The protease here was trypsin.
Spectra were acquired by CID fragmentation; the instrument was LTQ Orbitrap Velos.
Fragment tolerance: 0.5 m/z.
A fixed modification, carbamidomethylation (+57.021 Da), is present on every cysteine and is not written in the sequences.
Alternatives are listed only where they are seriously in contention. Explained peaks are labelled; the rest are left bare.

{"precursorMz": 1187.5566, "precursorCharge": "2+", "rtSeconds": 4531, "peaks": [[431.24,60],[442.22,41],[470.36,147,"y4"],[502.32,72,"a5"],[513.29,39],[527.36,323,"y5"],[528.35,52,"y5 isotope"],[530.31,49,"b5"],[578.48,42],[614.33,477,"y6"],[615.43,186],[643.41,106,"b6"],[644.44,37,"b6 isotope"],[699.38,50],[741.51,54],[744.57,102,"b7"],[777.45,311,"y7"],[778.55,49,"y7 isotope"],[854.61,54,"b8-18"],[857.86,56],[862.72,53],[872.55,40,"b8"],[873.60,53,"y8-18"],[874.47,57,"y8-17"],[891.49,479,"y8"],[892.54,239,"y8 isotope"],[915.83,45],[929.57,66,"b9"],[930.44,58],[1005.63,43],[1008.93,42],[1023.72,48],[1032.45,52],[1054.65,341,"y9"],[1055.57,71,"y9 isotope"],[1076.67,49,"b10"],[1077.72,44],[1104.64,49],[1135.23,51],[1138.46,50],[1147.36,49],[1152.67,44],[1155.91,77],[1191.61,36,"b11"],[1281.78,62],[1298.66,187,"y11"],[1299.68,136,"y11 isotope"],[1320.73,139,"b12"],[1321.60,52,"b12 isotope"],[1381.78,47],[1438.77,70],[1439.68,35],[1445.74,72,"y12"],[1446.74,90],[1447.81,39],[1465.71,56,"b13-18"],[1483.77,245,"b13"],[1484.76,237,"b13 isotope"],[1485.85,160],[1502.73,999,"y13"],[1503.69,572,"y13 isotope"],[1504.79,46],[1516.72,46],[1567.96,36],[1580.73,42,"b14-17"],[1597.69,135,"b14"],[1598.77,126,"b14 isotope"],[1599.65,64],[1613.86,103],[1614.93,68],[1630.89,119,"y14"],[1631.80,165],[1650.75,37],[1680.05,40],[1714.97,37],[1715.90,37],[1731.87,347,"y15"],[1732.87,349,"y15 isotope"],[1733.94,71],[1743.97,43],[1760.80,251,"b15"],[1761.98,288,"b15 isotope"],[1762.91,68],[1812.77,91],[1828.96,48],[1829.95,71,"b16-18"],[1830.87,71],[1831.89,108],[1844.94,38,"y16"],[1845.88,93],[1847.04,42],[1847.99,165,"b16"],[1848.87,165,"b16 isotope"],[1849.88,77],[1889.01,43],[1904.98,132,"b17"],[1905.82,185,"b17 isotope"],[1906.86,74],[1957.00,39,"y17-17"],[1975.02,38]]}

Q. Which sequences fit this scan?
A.
- MVVAEITQGM(ox)DEYNYSGPVVR (almost certain)

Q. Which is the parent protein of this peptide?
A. Phosphotriesterase-related protein (mhp389, Q600R5, Mesomycoplasma hyopneumoniae), residues 121 to 141.

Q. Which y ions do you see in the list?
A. y4, y5, y6, y7, y8, y9, y11, y12, y13, y14, y15 and y16.